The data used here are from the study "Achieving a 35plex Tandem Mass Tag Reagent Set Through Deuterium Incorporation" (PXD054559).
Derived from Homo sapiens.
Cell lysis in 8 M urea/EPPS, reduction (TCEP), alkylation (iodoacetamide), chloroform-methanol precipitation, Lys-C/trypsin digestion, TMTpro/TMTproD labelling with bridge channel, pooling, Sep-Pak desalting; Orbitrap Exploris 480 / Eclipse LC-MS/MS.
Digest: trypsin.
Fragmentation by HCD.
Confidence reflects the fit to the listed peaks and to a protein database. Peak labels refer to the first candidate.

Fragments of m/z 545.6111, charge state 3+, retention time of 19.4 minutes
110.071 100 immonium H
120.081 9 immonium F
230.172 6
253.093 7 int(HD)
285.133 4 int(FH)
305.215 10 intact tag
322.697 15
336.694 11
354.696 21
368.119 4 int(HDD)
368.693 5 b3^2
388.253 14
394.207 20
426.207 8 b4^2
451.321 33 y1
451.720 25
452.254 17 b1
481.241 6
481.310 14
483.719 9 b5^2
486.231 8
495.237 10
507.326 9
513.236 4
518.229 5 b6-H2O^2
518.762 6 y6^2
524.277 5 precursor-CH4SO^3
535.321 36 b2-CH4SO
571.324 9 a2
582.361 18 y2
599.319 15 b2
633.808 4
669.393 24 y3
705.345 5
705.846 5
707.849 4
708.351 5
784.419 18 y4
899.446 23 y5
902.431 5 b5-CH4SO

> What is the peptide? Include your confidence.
{"[TMTpro]-M[Oxidation]FHDDSMK[TMTpro]": 0.99}

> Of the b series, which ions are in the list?
b1, b2, b3, b4 and b5.

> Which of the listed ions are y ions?
y1, y2, y3, y4, y5 and y6.

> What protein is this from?
Chromatin assembly factor 1 subunit B (CHAF1B, Q13112), residues 227 to 234.

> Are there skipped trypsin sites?
None present.